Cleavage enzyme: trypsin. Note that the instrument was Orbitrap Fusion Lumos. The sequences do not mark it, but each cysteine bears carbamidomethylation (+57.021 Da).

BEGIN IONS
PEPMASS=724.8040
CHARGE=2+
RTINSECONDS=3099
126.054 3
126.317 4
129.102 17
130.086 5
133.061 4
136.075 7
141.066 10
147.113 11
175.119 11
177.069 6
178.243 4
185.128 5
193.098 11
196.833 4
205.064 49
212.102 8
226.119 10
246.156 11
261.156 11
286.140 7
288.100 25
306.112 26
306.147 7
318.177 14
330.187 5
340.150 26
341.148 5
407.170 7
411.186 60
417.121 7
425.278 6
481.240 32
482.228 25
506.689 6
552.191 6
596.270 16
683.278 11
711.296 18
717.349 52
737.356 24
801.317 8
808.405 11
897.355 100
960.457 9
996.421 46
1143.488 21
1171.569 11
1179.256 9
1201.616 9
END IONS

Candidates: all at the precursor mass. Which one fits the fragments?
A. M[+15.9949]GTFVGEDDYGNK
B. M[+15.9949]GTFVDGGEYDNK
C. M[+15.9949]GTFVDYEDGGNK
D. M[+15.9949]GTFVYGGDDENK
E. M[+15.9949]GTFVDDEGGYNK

Choice A (M[+15.9949]GTFVGEDDYGNK).

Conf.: confident, 99%
Peak annotations: 129.102: y1-H2O | 130.086: y1-NH3 | 136.075: Imm-Y | 141.066: b2-CH4SO | 147.113: y1 | 177.069: a2 | 205.064: b2 | 261.156: y2 | 286.140: int VGE | 288.100: b3-H2O | 306.112: b3 | 318.177: y3 | 481.240: y4 | 596.270: y5 | 711.296: y6 | 897.355: y8 | 996.421: y9 | 1143.488: y10